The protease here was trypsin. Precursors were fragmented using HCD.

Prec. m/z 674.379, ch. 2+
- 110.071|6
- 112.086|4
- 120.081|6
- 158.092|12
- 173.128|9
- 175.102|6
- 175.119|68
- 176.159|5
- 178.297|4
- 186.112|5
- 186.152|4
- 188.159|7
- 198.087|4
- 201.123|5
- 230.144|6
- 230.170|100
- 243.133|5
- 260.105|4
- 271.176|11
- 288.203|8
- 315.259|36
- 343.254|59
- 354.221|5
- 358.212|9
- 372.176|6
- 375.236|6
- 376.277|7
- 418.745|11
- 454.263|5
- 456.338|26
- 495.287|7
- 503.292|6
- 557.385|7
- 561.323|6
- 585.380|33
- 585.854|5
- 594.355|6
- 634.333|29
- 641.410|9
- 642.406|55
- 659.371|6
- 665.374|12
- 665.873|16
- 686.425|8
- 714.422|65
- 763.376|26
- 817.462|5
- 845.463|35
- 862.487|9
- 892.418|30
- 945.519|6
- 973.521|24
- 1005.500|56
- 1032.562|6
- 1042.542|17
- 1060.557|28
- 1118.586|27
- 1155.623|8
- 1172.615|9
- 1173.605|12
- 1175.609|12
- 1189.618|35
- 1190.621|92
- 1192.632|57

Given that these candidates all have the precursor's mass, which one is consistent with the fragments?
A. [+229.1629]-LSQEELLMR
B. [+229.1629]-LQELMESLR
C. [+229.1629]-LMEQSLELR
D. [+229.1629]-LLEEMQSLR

D = [+229.1629]-LLEEMQSLR. Matched b and y fragment ions: 3 for A, 7 for B, 5 for C and 15 for D.

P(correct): 99%
Fragment annotation: 112.09 -> imm. R-NH3, 158.09 -> y1-NH3, 173.13 -> SL-CO internal, 175.12 -> y1, 201.12 -> SL internal, 230.17 -> cleaved tag, 243.13 -> LE internal, 260.11 -> MQ internal, 271.18 -> y2-NH3, 288.20 -> y2, 315.26 -> a1, 343.25 -> b1, 358.21 -> y3-NH3, 372.18 -> LEE internal, 375.24 -> y3, 456.34 -> b2, 503.29 -> y4, 557.39 -> a3, 585.38 -> b3, 634.33 -> y5, 665.37 -> parent-H2O^2+, 665.87 -> parent-H2O^2+ M+1, 686.43 -> a4, 714.42 -> b4, 763.38 -> y6, 845.46 -> b5, 892.42 -> y7, 973.52 -> b6, 1005.50 -> y8, 1032.56 -> a7, 1042.54 -> b7-H2O, 1060.56 -> b7, 1155.62 -> b8-H2O